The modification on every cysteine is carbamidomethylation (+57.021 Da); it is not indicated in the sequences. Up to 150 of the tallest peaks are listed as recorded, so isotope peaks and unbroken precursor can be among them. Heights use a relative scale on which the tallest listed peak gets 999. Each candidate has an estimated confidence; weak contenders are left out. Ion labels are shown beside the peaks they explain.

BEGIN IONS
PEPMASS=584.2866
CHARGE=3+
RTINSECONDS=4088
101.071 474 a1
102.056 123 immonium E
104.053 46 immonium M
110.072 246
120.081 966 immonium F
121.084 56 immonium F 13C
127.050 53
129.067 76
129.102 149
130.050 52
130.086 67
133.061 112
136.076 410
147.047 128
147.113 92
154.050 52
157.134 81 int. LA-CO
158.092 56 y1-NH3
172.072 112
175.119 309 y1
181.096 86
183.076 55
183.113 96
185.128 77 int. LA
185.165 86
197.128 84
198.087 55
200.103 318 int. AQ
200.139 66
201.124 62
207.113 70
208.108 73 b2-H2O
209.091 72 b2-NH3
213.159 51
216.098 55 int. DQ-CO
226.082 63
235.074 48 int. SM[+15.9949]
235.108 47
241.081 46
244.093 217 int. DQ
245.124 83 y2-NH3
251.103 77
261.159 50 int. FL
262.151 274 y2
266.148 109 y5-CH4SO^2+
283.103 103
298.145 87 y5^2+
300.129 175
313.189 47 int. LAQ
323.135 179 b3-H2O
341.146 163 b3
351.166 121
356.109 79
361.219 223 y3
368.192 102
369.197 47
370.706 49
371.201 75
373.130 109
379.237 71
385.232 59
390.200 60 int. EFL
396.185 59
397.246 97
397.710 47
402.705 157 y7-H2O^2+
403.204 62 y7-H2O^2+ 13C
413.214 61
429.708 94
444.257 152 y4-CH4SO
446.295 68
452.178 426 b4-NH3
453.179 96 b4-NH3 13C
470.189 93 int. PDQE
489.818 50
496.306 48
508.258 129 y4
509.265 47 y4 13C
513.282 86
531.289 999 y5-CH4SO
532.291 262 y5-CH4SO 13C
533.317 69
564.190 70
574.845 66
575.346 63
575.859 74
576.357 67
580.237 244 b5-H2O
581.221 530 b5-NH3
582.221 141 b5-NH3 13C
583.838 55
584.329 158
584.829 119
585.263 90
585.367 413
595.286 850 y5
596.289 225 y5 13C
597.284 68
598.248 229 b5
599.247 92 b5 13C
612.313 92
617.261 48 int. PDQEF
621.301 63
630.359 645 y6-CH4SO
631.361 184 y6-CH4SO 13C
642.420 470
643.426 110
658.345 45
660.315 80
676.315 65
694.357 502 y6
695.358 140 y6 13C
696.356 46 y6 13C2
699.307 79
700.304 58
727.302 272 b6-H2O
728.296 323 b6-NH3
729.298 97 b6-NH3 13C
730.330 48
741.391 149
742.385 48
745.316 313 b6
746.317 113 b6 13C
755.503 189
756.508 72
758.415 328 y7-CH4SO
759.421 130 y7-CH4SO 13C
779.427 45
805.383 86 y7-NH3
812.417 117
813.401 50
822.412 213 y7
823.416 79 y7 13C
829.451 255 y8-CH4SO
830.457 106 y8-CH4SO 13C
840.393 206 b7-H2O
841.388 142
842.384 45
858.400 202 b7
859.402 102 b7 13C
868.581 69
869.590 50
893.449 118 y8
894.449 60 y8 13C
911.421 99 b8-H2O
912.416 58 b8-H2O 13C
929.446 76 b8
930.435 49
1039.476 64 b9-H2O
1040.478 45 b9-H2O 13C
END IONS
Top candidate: QPDQEFLAQVSM[+15.9949]VSR (confidence 0.85); else QPNEEFLAQVSM[+15.9949]VSR (confidence 0.15)
The evidence is split between these peptides.
Elemental formula: C74H119N21O26S
Calculated monoisotopic mass: 1749.8356 Da
Explained intensity: 65%
Stretches of unproven order: Q1-D3, Q4-E5

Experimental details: enzyme=trypsin. Which instrument and fragmentation? Q Exactive HF and HCD.